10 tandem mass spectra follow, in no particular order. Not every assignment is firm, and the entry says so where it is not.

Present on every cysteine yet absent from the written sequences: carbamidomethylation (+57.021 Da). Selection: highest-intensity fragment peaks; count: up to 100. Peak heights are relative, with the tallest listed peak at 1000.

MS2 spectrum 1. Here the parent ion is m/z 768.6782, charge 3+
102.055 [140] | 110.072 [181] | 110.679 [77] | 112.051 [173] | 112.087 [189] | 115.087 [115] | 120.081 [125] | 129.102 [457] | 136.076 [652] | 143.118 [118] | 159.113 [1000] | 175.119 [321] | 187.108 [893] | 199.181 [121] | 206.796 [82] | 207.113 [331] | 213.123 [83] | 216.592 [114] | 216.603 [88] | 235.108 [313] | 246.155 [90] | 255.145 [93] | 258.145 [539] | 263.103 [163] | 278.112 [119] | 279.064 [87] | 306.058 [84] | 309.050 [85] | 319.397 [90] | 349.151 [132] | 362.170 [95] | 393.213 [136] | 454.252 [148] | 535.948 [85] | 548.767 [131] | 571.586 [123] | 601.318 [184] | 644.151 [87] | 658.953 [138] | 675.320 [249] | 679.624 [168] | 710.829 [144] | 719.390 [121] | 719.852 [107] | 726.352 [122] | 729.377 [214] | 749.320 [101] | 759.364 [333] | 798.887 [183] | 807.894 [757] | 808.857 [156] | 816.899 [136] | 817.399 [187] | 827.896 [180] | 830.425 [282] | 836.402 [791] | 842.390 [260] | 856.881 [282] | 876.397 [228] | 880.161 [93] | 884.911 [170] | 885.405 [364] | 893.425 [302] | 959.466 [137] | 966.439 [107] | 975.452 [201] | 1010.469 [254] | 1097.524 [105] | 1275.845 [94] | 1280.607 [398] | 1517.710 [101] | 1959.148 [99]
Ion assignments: 175.12 is y1 +R; 246.16 is y2 +A; 454.25 is y4 +AH; 601.32 is y5 +F; 729.38 is y7 +GA; 830.43 is y8 +T; 959.47 is y9 +E; 548.77 is y10++ +H; 1280.61 is y12 +PS; 856.88 is y16++; 187.11 is b2 +SV; 258.15 is b3 +A; 675.32 is y13-H3PO4++; 1517.71 is y15-H3PO4; 759.36 is y15-H3PO4++; 807.89 is y16-H3PO4++; 836.40 is y17-H3PO4++; 893.43 is y18-H3PO4++; 1010.47 is y20-H3PO4++; 159.11 is a2; 207.11 is internal AY-CO; 235.11 is internal AY; 278.11 is internal YN; 349.15 is internal AYN; 102.06 is imm E; 110.07 is imm H; 112.09 is imm R-NH3; 120.08 is imm F; 136.08 is imm Y
Top hit: SVAYNGPPAS(ph)PSHETGAFAHAR
Match confidence: confident
Modifications: phosphorylation on S10
Theoretical neutral mass: 2303.0121 Da

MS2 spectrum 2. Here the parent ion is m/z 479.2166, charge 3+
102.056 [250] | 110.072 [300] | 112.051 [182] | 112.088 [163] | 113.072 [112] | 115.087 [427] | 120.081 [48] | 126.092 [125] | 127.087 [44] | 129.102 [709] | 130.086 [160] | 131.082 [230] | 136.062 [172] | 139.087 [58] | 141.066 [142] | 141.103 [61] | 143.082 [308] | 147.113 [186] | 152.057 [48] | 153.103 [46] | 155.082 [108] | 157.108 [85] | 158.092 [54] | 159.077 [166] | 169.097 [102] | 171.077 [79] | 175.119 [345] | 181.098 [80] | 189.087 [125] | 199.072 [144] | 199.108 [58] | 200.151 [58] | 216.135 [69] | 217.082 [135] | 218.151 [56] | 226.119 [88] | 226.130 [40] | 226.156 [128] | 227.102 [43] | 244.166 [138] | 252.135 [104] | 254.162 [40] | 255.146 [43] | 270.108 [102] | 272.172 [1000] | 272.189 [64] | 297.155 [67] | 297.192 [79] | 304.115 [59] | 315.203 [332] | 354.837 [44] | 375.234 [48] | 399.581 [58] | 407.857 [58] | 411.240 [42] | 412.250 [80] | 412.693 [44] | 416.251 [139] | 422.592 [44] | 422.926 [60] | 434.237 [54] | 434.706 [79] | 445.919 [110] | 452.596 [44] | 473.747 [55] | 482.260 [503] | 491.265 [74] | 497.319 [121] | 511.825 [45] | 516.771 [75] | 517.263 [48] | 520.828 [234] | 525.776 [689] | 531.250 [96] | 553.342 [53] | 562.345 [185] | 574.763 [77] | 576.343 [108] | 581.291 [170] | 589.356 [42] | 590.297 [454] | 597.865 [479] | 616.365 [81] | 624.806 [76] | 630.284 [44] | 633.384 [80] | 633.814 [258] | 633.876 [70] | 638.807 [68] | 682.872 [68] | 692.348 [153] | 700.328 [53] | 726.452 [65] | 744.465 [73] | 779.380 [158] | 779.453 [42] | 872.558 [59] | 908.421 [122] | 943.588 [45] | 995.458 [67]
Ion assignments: -
Top hit: unidentified

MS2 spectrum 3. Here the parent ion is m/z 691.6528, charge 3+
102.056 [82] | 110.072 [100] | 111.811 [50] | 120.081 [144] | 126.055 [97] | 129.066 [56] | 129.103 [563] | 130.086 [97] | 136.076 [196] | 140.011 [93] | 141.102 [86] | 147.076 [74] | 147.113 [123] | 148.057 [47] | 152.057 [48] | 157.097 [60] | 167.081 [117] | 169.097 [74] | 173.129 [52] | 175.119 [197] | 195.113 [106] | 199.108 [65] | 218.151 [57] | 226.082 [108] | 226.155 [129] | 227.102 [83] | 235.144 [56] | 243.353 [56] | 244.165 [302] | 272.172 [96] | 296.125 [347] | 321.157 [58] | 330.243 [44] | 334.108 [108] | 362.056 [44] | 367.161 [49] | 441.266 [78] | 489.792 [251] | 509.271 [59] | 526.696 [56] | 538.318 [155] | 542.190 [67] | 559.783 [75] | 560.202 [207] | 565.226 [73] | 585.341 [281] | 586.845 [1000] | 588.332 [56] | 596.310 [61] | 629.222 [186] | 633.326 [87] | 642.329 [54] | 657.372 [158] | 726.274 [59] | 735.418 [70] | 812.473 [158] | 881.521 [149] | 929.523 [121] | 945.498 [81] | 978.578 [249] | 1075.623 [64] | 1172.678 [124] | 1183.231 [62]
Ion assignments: -
Top hit: unidentified

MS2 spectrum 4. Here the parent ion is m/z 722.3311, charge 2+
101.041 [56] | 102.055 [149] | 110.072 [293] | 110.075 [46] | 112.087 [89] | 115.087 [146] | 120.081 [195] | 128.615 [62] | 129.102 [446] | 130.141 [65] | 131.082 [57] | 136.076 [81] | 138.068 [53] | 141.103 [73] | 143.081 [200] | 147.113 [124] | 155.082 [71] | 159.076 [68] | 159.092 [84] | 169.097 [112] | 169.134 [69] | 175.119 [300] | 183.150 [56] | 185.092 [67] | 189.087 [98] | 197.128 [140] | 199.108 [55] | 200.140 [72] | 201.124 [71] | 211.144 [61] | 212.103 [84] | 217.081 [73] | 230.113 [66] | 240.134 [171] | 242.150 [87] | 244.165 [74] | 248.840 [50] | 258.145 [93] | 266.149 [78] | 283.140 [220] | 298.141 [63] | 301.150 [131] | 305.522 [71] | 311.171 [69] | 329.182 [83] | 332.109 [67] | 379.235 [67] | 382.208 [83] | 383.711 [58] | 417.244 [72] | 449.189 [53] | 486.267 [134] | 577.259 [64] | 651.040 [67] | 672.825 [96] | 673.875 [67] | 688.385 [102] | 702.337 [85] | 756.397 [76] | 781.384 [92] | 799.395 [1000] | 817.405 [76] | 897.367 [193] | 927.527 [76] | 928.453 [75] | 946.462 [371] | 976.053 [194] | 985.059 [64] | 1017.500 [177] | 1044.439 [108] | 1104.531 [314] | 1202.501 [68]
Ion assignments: 175.12 is y1 +R; 417.24 is y3 +LE; 897.37 is y7; 449.19 is y7++; 1044.44 is y8 +F; 1202.50 is y10 +SA; 143.08 is b2 +AA; 242.15 is b3 +V; 329.18 is b4 +S; 486.27 is y4-H3PO4; 702.34 is y6-H3PO4; 799.40 is y7-H3PO4; 946.46 is y8-H3PO4; 1017.50 is y9-H3PO4; 1104.53 is y10-H3PO4; 311.17 is b4-H2O; 382.21 is b5-H2O; 115.09 is a2; 131.08 is internal SA-CO; 159.08 is internal SA; 189.09 is internal TD-CO; 199.11 is internal PT; 217.08 is internal TD; 240.13 is internal AVS-H2O; 258.15 is internal AVS; 102.06 is imm E; 112.09 is imm R-NH3; 120.08 is imm F
Top hit: AAVSAFPTDS(ph)LER
Match confidence: probable
Lower-ranked matches: AAVSAFPT(ph)DSLER (unlikely)
The site of the modification is ambiguous.
Modifications: phosphorylation on S10
Theoretical neutral mass: 1442.6443 Da

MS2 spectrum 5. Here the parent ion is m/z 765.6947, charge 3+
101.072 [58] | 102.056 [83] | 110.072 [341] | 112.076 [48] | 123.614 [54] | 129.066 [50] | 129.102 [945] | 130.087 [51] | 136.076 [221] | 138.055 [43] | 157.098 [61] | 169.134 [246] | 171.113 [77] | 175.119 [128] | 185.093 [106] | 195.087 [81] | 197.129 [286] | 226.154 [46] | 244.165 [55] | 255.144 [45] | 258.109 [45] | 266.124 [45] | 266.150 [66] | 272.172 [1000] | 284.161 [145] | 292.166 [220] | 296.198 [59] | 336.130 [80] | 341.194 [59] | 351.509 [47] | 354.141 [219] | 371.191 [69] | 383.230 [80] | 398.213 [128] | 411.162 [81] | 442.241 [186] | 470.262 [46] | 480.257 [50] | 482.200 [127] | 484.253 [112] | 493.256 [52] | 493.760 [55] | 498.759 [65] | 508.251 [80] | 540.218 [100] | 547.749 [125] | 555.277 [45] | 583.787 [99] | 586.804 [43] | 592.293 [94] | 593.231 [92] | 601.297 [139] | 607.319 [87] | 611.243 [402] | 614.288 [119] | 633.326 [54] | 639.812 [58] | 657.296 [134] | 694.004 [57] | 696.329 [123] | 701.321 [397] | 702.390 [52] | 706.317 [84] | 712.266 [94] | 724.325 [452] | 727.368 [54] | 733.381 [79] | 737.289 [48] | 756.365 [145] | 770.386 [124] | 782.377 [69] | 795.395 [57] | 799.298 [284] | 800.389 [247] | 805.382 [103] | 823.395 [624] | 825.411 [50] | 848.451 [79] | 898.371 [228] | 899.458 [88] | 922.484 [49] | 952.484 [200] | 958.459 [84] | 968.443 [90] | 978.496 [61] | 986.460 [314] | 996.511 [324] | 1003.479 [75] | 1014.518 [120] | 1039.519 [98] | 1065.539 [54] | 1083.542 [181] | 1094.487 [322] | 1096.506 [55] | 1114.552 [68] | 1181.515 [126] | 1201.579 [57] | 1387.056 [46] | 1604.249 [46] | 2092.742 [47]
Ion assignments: 175.12 is y1 +R; 272.17 is y2 +P; 540.22 is y4 +TS(ph); 712.27 is y6 +GD; 799.30 is y7 +S; 898.37 is y8 +V; 1094.49 is y10 +PV; 547.75 is y10++; 1181.52 is y11 +S; 354.14 is b3 +TDH; 411.16 is b4 +G; 482.20 is b5 +A; 611.24 is b6 +E; 724.33 is b7 +I; 823.40 is b8 +V; 986.46 is b9 +Y; 1114.55 is b10 +K; 1201.58 is b11 +S; 601.30 is b11++; 255.14 is y2-NH3; 341.19 is y3-H3PO4; 442.24 is y4-H3PO4; 614.29 is y6-H3PO4; 701.32 is y7-H3PO4; 800.39 is y8-H3PO4; 899.46 is y9-H3PO4; 996.51 is y10-H3PO4; 498.76 is y10-H3PO4++; 1083.54 is y11-H3PO4; 922.48 is y18-H3PO4++; 336.13 is b3-H2O; 593.23 is b6-H2O; 706.32 is b7-H2O; 805.38 is b8-H2O; 968.44 is b9-H2O; 592.29 is b11-H2O++; 696.33 is a7; 795.40 is a8; 958.46 is a9; 101.07 is internal GA-CO; 129.07 is internal GA; 157.10 is internal SP-CO; 169.13 is internal PV-CO; 185.09 is internal SP; 195.09 is internal HG; 197.13 is internal PV; 258.11 is internal GAE; 266.12 is internal HGA; 266.15 is internal SPV-H2O; 284.16 is internal SPV; 292.17 is internal YK; 296.20 is internal PVV; 371.19 is internal GAEI; 383.23 is internal SPVV; 555.28 is internal PVVSGD; 102.06 is imm E; 110.07 is imm H; 136.08 is imm Y
Top hit: TDHGAEIVYKSPVVSGDTS(ph)PR
Match confidence: probable
Modifications: phosphorylation on S19
Theoretical neutral mass: 2294.0580 Da

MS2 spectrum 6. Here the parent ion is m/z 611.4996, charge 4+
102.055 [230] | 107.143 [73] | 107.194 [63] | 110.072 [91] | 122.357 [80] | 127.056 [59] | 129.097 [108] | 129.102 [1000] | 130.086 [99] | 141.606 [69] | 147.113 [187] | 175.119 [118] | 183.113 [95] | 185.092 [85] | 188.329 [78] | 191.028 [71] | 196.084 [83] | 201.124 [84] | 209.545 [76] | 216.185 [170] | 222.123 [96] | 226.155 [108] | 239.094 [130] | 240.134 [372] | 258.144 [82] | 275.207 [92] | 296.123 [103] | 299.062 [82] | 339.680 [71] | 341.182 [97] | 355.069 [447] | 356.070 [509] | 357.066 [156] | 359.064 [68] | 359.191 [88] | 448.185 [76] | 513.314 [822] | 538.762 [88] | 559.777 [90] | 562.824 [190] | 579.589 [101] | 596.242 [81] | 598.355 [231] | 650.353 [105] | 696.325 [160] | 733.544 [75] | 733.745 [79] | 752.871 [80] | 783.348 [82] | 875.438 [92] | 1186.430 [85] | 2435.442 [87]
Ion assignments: -
Top hit: none found

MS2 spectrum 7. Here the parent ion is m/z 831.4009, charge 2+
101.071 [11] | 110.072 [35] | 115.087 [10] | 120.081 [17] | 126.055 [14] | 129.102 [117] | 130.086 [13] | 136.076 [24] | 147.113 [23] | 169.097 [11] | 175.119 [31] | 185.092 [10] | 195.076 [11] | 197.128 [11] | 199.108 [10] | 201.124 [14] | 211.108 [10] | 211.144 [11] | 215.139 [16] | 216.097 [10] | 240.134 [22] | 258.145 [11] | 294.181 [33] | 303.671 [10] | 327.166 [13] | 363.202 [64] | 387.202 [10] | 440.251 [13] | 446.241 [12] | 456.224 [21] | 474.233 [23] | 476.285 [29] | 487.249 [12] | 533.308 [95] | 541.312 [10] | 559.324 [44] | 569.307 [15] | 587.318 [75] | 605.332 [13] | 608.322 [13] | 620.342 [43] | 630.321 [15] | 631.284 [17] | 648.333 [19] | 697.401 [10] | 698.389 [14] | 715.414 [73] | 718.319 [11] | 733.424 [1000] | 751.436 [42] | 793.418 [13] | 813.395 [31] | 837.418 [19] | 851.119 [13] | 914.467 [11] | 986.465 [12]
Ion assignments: -
Top hit: unknown

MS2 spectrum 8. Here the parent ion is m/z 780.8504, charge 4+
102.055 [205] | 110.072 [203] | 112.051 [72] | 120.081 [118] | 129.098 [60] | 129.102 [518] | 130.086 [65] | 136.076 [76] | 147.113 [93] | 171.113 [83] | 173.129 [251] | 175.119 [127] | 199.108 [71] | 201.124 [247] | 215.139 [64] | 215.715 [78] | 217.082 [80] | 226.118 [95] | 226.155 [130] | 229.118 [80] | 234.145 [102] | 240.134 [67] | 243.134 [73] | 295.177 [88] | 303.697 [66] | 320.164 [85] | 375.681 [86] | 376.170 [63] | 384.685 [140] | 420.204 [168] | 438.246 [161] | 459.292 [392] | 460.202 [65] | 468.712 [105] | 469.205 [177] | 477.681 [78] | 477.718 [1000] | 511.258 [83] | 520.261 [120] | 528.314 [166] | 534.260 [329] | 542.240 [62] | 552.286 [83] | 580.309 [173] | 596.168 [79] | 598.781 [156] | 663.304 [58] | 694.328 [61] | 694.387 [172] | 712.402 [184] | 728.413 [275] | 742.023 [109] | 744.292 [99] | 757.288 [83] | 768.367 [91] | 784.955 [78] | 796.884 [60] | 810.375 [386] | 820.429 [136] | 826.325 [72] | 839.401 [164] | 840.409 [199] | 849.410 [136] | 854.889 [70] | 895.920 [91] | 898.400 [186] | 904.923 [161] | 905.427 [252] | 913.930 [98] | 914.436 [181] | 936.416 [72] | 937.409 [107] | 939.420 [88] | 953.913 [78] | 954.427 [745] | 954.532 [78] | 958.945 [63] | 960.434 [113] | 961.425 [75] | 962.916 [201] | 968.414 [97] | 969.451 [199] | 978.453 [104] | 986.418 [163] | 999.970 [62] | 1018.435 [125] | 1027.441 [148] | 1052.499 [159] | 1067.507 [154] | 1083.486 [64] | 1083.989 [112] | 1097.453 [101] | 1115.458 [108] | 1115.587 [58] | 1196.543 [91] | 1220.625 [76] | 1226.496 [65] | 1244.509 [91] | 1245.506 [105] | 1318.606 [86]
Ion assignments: 147.11 is y1 +K; 234.15 is y2 +S; 459.29 is y4 +PK; 810.38 is y7 +PSS(ph); 939.42 is y8 +E; 1052.50 is y9 +L; 1318.61 is y11 +HE; 854.89 is y14++ +FNE; 898.40 is y15++ +S; 962.92 is y16++ +E; 1027.44 is y17++ +E; 1083.99 is y18++ +L; 438.25 is b4; 552.29 is b5 +N; 320.16 is b6++ +S; 768.37 is b7 +E; 384.69 is b7++; 839.40 is b8 +A; 420.20 is b8++; 954.43 is b9 +D; 477.72 is b9++; 1067.51 is b10 +L; 534.26 is b10++; 1196.54 is b11 +E; 598.78 is b11++; 663.30 is b12++ +E; 129.10 is y1-H2O; 130.09 is y1-NH3; 528.31 is y5-H3PO4; 712.40 is y7-H3PO4; 954.53 is y9-H3PO4; 1220.63 is y11-H3PO4; 849.41 is y15-H3PO4++; 913.93 is y16-H3PO4++; 953.91 is y16-H2O++; 978.45 is y17-H3PO4++; 1018.44 is y17-H2O++; 375.68 is b7-H2O++; 376.17 is b7-NH3++; 936.42 is b9-H2O; 937.41 is b9-NH3; 468.71 is b9-H2O++; 469.21 is b9-NH3++; 961.43 is b17-H2O++; 201.12 is internal DL-CO; 215.14 is internal LE-CO; 217.08 is internal SE; 226.16 is internal PK; 229.12 is internal DL; 243.13 is internal LE; 102.06 is imm E; 110.07 is imm H; 120.08 is imm F; 914.44 is y16-H3PO4++ M+1
Top hit: KTAHNSEADLEESFNEHELEPSS(ph)PKSK
Match confidence: probable
Modifications: phosphorylation on S23
Theoretical neutral mass: 3119.3721 Da

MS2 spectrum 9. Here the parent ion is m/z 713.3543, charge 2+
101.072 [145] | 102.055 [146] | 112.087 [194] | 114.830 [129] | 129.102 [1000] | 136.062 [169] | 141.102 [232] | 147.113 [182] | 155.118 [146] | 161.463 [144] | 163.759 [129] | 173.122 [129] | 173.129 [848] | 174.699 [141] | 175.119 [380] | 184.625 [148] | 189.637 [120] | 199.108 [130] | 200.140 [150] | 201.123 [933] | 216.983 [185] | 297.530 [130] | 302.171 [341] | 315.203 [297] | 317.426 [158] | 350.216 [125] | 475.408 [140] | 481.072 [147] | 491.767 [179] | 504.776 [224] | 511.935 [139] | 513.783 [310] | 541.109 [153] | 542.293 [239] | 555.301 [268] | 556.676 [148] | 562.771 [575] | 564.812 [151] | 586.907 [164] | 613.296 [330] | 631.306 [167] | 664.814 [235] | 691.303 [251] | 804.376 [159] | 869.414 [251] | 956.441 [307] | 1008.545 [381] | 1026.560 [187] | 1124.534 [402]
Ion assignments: -
Top hit: none found

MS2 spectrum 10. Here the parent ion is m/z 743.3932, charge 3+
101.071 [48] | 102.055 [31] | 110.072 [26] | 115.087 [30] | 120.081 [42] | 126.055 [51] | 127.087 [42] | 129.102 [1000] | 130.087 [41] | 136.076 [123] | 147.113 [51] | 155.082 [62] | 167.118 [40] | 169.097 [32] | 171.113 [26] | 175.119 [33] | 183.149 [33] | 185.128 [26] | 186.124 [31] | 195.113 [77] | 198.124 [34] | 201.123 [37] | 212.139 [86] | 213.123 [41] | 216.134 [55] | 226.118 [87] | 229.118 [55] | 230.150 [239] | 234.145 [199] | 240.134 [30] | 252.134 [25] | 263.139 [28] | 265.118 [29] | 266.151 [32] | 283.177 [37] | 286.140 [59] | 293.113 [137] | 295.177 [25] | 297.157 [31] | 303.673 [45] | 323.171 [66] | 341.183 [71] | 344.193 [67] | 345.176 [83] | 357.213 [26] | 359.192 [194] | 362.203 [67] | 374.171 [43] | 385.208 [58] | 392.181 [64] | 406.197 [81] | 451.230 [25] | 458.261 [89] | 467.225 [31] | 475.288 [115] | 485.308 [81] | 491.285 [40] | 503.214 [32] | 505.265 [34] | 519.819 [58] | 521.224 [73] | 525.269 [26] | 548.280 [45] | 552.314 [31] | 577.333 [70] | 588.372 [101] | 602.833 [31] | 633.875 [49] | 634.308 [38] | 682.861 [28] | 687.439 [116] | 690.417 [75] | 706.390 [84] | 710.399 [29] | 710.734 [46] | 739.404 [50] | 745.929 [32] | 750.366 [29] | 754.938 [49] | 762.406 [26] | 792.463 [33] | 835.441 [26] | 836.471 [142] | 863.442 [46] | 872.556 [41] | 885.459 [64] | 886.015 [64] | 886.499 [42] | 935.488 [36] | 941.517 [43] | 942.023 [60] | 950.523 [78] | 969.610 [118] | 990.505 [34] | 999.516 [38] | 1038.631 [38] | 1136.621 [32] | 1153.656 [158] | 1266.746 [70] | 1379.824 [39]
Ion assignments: -
Top hit: unknown

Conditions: Taxon: Homo sapiens. Note that the instrument was Q Exactive HF.